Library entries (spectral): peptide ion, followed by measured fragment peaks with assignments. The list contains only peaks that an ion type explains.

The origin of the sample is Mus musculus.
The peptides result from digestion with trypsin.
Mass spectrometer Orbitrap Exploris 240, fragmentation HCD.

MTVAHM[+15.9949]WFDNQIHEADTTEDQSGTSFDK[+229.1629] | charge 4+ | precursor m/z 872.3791
110.070 72 immonium H
120.079 27 immonium F
145.059 5 internal SG
159.074 8 internal GT
161.090 4 internal TS-CO
171.074 10 internal TS-H2O
181.105 5 internal AH-CO
189.084 4 internal TS
203.099 4 internal TT
205.097 8 a2+
207.110 17 internal SF-CO
209.100 11 internal AH
215.082 13 b2-H2O+
230.166 43 tag ion
231.094 6 internal TE
233.092 9 b2+
235.104 4 internal SF
239.111 4 internal HE-CO
244.089 10 internal DQ
251.147 4 internal IH
267.104 11 internal HE
285.097 4 internal HM[+15.9949]
314.149 13 b3-H2O+
332.159 6 b3+
376.270 93 y1+
403.195 7 b4+
433.227 4 y6-H2O++
453.165 10 internal HEAD
473.285 4 y2-H2O+
491.295 100 y2+
512.257 19 a5+
540.251 18 b5+
623.285 11 b6-CH4SO+
638.361 92 y3+
687.283 10 b6+
689.279 4 b11++
707.382 5 y4-H2O+
725.390 75 y4+
814.347 6 b13++
826.437 17 y5+
865.443 9 y6-H2O+
870.357 4 b14-NH3++
878.868 7 b14++
883.457 28 y6+
914.386 4 b15++
952.475 9 y7-H2O+
970.486 16 y7+
971.898 9 b16++
1013.414 8 b17-H2O++
1022.418 4 b17++
1064.440 4 b18-NH3++
1071.455 6 b9-CH4SO+
1135.451 8 b9+
1185.496 4 b10-CH4SO+
1313.555 6 b11-CH4SO+
1377.548 10 b11+
1426.634 7 y11-NH3+
1490.633 8 b12+
Confidence: 98%

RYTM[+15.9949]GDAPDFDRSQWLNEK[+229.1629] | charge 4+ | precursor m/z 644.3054
120.079 19 immonium F
136.074 29 immonium Y
159.089 93 immonium W
230.166 100 tag ion
244.088 7 internal GDA
275.622 11 b4-H2O++
320.166 7 b2+
376.270 89 y1+
403.202 12 b3-H2O+
421.212 19 b3+
487.302 9 y2-H2O+
505.309 36 y2+
561.268 8 b5-CH4SO+
568.246 16 b4+
602.323 19 y3-NH3+
619.351 99 y3+
625.267 12 b5+
676.292 93 b6-CH4SO+
732.433 22 y4+
740.290 87 b6+
747.329 11 b7-CH4SO+
776.396 17 y10++
776.898 25 y10++ 13C
811.326 17 b7+
825.396 10 y11-NH3++
825.898 17 y11-NH3++ 13C
828.844 13 b14++
829.344 15 b14++ 13C
829.847 17 b14++ 13C2
833.909 12 y11++
834.412 14 y11++ 13C
959.405 8 b9-CH4SO+
1023.406 6 b9+
1024.411 7 b9+ 13C
Confidence: 99%

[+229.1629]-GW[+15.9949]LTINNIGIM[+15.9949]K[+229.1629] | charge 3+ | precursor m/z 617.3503
143.116 15 internal IG-CO
171.110 4 internal IG
187.141 5 internal LT-CO
200.136 6 internal IN-CO
201.095 5 internal NN-CO
215.134 5 internal LT
228.131 6 internal IN
229.090 11 internal NN
230.157 13 y2-CH4SO++
230.167 41 tag ion
262.155 6 y2++
287.187 10 b1+
376.270 58 y1+
459.305 52 y2-CH4SO+
489.257 28 b2+
523.303 38 y2+
572.389 10 y3-CH4SO+
574.346 13 a3+
602.340 43 b3+
629.408 100 y4-CH4SO+
636.384 8 y3+
675.392 9 y4-H2O+
685.377 29 b4-H2O+
693.405 43 y4+
703.385 86 b4+
742.491 6 y5-CH4SO+
798.458 6 b5-H2O+
816.465 22 b5+
930.508 28 b6+
1016.560 5 a7+
1026.538 5 b7-H2O+
1044.548 29 b7+
Confidence: 90%

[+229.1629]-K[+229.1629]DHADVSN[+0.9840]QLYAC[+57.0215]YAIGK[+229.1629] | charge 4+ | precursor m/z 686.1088
110.070 2 immonium H
133.041 13 immonium C(cam)
136.074 82 immonium Y
207.109 4 internal YA-CO
230.166 11 tag ion
232.072 3 internal AC[+57.0215]
235.104 3 internal YA
244.089 1 internal N[+0.9840]Q
249.156 1 internal LY-CO
277.150 1 internal LY
296.102 6 internal C[+57.0215]Y-CO
324.096 3 internal C[+57.0215]Y
351.725 6 b2++
375.547 1 b6+++
376.270 10 y1+
395.132 8 internal YAC[+57.0215]
420.254 4 b3++
433.290 72 y2+
442.901 5 b8+++
455.772 5 b4++
485.585 11 b9+++
504.280 1 b5-H2O++
513.285 29 b5++
523.279 1 b10+++
523.614 2 b10+++ 13C
546.372 41 y3+
562.818 11 b6++
587.418 2 b1+
597.330 3 b7-H2O++
606.333 7 b7++
617.408 31 y4+
654.841 6 b8-H2O++
663.846 66 b8++
702.442 10 b2+
718.869 5 b9-H2O++
727.873 100 b9++
775.410 3 b10-H2O++
775.906 3 b10-NH3++
780.467 12 y5+
784.414 52 b10++
839.500 1 b3+
865.944 12 b11++
901.462 7 b12++
940.495 6 y6+
1011.530 4 y7+
1025.561 3 b5+
1124.628 2 b6+
1326.683 3 b8+
1454.745 1 b9+
Confidence: 98%